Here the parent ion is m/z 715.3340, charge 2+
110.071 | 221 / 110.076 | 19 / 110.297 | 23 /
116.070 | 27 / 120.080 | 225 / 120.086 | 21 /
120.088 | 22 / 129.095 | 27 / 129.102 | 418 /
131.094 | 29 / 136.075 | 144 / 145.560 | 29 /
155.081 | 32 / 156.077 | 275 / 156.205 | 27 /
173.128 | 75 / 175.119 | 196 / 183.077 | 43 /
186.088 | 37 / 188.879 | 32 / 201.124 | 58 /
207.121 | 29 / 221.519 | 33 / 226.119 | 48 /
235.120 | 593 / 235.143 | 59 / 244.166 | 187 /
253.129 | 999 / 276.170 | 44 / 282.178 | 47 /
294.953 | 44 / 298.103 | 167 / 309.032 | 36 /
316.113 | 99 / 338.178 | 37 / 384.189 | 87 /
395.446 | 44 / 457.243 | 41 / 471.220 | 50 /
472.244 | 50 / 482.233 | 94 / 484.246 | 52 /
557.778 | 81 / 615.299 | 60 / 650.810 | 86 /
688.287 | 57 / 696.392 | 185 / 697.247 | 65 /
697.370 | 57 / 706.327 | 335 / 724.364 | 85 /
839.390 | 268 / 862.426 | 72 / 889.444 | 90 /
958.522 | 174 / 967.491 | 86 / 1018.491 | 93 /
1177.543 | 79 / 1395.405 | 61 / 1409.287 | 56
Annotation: 253.129 -> y2, 235.120 -> y2-H2O, 706.327 -> precursor-H2O++, 156.077 -> y1, 839.390 -> y7, 120.080 -> imm. F, 110.071 -> imm. H, 298.103 -> b3-H2O, 316.113 -> b3, 482.233 -> y4, 967.491 -> y8, 650.810 -> y11++, 724.364 -> y6, 557.778 -> y9++, 1177.543 -> b10, 615.299 -> y10++, 688.287 -> b6-H2O, 484.246 -> y8++, 226.119 -> internal QP, 276.170 -> internal FK, 183.077 -> b2-H2O
Plausible peptides:
1. EADFKDLETQPH | 99%
PTMs: none
Chemical formula: C62H92N16O23
Monoisotopic mass: 1428.6521 Da
Mass error: +0.9 ppm
Backbone bonds with an ion: 9 of 11
Protein match: Prolyl 3-hydroxylase 1 (P3H1, Q32P28)
Location: 194-205
Taxon: Homo sapiens

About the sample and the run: Organism: Homo sapiens. The peptide ions were fragmented by HCD.